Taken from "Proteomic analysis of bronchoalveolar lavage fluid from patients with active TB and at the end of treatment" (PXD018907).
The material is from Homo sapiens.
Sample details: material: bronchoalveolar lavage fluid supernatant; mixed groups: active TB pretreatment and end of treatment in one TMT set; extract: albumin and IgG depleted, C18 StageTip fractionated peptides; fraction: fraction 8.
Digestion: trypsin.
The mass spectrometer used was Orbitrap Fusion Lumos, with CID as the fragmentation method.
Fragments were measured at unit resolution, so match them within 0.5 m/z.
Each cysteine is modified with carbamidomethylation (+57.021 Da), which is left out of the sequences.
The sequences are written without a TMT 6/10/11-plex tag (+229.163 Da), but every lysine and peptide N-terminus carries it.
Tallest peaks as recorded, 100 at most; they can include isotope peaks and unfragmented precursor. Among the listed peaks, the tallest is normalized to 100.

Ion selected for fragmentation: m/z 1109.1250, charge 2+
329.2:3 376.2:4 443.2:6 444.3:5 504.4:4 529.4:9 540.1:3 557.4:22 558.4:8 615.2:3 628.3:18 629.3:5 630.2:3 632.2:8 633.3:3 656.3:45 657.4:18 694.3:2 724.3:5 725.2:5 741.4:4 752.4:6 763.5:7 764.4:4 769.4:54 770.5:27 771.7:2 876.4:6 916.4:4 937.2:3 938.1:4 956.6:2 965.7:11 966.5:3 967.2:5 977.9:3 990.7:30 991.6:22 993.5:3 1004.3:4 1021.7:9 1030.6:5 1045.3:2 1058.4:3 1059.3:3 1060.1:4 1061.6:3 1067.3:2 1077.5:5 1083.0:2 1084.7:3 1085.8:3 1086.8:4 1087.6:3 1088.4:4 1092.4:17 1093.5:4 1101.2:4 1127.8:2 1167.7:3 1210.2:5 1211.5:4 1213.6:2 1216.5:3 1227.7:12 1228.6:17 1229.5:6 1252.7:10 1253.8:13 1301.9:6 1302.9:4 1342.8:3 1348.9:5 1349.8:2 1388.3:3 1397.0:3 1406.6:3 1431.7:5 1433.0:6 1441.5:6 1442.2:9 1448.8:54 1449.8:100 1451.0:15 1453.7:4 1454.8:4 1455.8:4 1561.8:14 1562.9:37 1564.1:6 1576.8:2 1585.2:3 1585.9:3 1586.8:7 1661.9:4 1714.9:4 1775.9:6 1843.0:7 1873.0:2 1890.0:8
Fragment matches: 376.2 = y1; 504.4 = y2; 763.5 = y4; 990.7 = y6; 1252.7 = y8; 1448.8 = y10; 1561.8 = y11; 329.2 = b1; 557.4 = b3; 656.3 = b4; 769.4 = b5; 965.7 = b7; 1227.7 = b9; 1454.8 = b11; 1585.9 = b12; 1431.7 = y10-NH3; 752.4 = b5-NH3; 529.4 = a3; 628.3 = a4; 741.4 = a5; 1084.7 = a8; 558.4 = b3 13C; 657.4 = b4 13C; 764.4 = y4 13C; 770.5 = b5 13C; 991.6 = y6 13C; 1455.8 = b11 13C
Leading candidate: VNNVLPVFDNLMQQK [very high, 99%]
Modifications: only the fixed ones | Calculated monoisotopic mass: 2216.2393 Da | Precursor mass error: -1.7 ppm | Bonds covered: 10 of 14 | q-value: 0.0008 | Protein's organism: Homo sapiens | Measured neutral mass: 2216.235 Da | Specificity: one end was not made by the enzyme | Order taken from the database: P6-V7, F8-D9, N10-L11